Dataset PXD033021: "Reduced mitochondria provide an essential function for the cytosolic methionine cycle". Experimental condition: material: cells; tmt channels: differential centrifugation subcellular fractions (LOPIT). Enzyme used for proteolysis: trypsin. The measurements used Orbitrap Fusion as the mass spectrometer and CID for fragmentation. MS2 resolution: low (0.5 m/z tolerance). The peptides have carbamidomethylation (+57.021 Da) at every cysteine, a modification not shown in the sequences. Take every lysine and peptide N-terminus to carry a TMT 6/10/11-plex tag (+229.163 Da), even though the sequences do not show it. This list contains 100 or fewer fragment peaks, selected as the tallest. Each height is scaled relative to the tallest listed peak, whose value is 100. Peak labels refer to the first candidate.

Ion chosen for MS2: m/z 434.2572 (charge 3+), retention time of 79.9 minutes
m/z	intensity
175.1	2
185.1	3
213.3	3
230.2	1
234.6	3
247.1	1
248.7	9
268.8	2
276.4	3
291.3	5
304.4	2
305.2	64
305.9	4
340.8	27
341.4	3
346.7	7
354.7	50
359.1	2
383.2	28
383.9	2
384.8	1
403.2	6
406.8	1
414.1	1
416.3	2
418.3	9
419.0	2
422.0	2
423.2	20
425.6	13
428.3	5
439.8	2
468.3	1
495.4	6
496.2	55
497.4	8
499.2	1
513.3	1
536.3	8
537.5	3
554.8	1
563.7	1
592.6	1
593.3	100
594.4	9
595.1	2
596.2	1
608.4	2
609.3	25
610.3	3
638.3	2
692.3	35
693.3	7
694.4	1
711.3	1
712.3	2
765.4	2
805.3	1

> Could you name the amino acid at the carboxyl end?
Leucine or isoleucine, i.e. L/I.

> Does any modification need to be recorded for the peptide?
No modifications to list.

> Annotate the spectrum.
y4	423.2
y5	536.3
y6	692.3
y6(2+)	346.7
y7(2+)	403.2
b1	359.1
b2	496.2
b2(2+)	248.7
b3	609.3
b3(2+)	305.2
b4	765.4
b4(2+)	383.2
y2-H2O	185.1
precursor-H2O(3+)	428.3
b2 M+1	497.4
b3 M+1	610.3
y6 M+1	693.3

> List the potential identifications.
EHLRLYGAL
Match confidence: 0.90
Competing matches: none close

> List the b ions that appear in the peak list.
b1, b2, b3 and b4.

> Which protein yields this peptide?
ATP-binding cassette sub-family A member 1 (PAPYR_655, A0ABQ8UU58), residues 548 to 556.